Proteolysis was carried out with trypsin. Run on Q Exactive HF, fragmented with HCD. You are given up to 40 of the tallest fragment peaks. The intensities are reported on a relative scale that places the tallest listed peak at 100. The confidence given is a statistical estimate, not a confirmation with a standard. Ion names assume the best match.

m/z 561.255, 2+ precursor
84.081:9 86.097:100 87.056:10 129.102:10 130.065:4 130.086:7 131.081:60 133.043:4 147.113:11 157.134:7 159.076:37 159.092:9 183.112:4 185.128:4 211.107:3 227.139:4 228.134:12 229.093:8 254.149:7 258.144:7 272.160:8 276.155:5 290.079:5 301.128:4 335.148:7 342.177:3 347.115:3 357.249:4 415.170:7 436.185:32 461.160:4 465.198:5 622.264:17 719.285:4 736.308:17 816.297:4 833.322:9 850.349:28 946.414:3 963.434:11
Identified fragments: {"147.113": "y_1", "276.155": "y_2", "436.185": "y_3", "622.264": "y_4", "736.308": "y_5", "850.349": "y_6", "963.434": "y_7", "159.076": "b_2", "272.160": "b_3", "129.102": "y_1-H2O", "130.086": "y_1-NH3", "258.144": "y_2-H2O", "719.285": "y_5-NH3", "833.322": "y_6-NH3", "946.414": "y_7-NH3", "254.149": "b_3-H2O", "131.081": "a_2", "157.134": "int AL-CO", "185.128": "int AL", "228.134": "int LN", "229.093": "int NN", "290.079": "int C[Carbamidomethyl]E", "301.128": "int NW", "342.177": "int LNN", "347.115": "int WC[Carbamidomethyl]", "415.170": "int NNW", "461.160": "int NWC[Carbamidomethyl]", "84.081": "imm K-NH3", "86.097": "imm L/I", "87.056": "imm N", "133.043": "imm C(cam)", "159.092": "imm W"}
Best hit: SALNNWC[Carbamidomethyl]EK, high, 99%
PTMs: carbamidomethylation on C7
Molecular formula: C47H72N14O16S
Monoisotopic mass: 1120.4971 Da
Share of listed intensity explained: 93%
Cleavages seen: 7 of 8
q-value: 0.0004
Cleavage: one end was not made by the enzyme
Residues whose order the peaks leave open: S1-A2